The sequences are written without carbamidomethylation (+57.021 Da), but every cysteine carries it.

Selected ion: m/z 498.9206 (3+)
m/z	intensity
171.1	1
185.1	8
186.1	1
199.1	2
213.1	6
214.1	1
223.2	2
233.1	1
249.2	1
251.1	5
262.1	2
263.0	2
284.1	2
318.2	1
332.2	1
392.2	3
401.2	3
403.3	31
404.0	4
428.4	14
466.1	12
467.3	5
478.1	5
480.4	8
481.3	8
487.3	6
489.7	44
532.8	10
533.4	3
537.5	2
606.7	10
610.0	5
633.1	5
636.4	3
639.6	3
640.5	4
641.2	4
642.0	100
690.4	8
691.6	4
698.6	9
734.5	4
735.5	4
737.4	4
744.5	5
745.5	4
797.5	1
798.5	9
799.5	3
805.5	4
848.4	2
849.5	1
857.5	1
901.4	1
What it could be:
* VLAM[+15.9949]SGDPNYLHR[+6.0201], probability 99%
Modifications: oxidation on M4 and a heavy SILAC label on R13
Chemical formula: C58[13C]6H101N19O20S
Precursor mass error: +0.5 ppm
Bonds covered: 6 of 12
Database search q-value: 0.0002
Matched peaks: 805.5 (y6), 403.3 (y6^2), 489.7 (y8^2), 606.7 (y10^2), 642.0 (y11^2), 428.4 (y11^3), 698.6 (y12^2), 466.1 (y12^3), 213.1 (b2), 284.1 (b3), 901.4 (b9), 185.1 (a2), 532.8 (y9^2 or b10^2), 690.4 (b7 or y5-H2O)

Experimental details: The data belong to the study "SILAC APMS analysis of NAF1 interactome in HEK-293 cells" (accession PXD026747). organism=Homo sapiens. Experimental condition: strain: Flp-In T-REx 293; material: cells; time: 3 h induction. Protein cleavage by trypsin. Spectra were acquired on LTQ Orbitrap Elite. Low-resolution MS/MS; allow 0.5 m/z on fragment masses.